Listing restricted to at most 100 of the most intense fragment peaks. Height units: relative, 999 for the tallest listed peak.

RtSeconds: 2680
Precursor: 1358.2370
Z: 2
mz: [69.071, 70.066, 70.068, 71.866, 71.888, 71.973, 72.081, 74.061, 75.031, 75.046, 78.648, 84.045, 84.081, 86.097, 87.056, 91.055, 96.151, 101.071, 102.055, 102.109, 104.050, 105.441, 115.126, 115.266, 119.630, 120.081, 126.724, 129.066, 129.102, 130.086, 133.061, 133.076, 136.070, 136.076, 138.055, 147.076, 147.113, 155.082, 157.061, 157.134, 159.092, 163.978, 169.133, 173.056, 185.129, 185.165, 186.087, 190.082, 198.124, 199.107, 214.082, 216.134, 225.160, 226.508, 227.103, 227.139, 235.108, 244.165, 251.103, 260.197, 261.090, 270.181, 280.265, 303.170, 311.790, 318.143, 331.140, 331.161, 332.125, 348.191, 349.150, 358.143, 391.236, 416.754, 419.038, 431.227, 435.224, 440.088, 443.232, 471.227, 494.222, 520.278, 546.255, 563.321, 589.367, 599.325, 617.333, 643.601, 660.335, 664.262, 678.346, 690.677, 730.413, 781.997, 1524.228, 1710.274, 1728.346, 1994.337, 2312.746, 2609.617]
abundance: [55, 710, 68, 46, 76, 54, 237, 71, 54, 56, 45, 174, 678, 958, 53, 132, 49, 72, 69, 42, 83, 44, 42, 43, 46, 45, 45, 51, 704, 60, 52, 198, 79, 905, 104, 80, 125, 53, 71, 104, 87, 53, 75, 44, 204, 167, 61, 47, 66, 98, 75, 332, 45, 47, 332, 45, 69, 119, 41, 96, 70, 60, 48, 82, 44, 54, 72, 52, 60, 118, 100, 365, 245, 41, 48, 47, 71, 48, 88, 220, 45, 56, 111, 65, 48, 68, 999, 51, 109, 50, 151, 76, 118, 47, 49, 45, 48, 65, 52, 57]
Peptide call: IAYSKDFETLKVDFLSKLPEMLK
P(correct): 0.99
Chemical formula: C127H203N27O36S
Intensity explained: 68%
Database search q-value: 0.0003
Protein match: Glutathione S-transferase class-mu 26 kDa isozyme (P08515)
Protein positions: 109-131
Observed mass: 2714.459 Da
Stretches of unproven order: I1-A2, F7-K17
Annotation:
- immonium P, 70.066
- immonium V, 72.081
- immonium T, 74.061
- immonium E-H2O, 84.045
- immonium K-NH3, 84.081
- immonium L/I, 86.097
- immonium E, 102.055
- immonium F, 120.081
- y1-H2O, 129.102
- y1-NH3, 130.086
- immonium Y, 136.076
- y1, 147.113
- a2, 157.134
- b2, 185.129
- SK-H2O internal, 198.124
- PE-CO internal, 199.107
- SK internal, 216.134
- PE internal, 227.103
- AY internal, 235.108
- YS internal, 251.103
- y2, 260.197
- EM internal, 261.090
- SKD internal, 331.161
- b3, 348.191
- PEM internal, 358.143
- y3, 391.236
- b4, 435.224
- LPEM internal, 471.227
- YSKD internal, 494.222
- y4, 520.278
- b5, 563.321
- y5-H2O, 599.325
- y5, 617.333
- b6-H2O, 660.335
- b6, 678.346
- y6, 730.413

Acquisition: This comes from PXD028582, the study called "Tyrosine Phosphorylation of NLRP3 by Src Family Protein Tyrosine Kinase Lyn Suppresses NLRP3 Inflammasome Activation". Sample species: Mus musculus. Digestion protease: trypsin. Mass spectrometer: Q Exactive HF.